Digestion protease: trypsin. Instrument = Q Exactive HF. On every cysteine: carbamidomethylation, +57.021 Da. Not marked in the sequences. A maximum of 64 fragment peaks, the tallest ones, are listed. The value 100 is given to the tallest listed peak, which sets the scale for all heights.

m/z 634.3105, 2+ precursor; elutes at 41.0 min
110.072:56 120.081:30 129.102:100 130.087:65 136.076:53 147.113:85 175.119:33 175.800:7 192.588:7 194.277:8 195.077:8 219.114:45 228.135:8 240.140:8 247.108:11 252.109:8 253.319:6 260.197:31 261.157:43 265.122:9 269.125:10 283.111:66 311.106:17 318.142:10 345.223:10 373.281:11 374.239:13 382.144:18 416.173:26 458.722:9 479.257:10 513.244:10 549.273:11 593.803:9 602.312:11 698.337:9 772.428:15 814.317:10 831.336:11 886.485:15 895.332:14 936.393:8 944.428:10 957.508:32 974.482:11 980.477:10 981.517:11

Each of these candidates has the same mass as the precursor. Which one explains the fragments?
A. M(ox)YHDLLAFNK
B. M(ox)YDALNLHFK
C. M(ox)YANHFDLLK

Option C: M(ox)YANHFDLLK.

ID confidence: confident
Interpreted peaks:
* 129.102 = y1-H2O
* 147.113 = y1
* 283.111 = a2
* 130.087 = y1-NH3
* 110.072 = H immonium
* 136.076 = Y immonium
* 957.508 = y8
* 260.197 = y2
* 120.081 = F immonium
* 382.144 = b3
* 311.106 = b2
* 886.485 = y7
* 772.428 = y6
* 895.332 = b7
* 373.281 = y3
* 602.312 = parent-CH4SO(2+)
* 247.108 = b2-CH4SO
* 513.244 = internal HFDL
* 944.428 = b8-CH4SO
* 479.257 = y8(2+)
* 252.109 = internal NH